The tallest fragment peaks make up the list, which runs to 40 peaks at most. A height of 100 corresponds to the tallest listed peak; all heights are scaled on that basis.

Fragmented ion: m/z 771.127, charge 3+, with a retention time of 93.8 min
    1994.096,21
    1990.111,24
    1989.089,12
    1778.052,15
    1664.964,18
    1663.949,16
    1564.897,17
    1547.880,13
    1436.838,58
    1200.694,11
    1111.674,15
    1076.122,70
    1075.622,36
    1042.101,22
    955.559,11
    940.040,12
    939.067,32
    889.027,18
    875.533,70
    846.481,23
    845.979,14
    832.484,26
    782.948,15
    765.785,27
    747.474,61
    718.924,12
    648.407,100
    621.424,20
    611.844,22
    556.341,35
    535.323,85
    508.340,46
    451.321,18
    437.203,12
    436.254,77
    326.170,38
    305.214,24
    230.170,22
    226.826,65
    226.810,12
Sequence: no confident match
Precursor neutral mass: 2310.359 Da

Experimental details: Digestion: trypsin. Spectrometer: Orbitrap Fusion Lumos.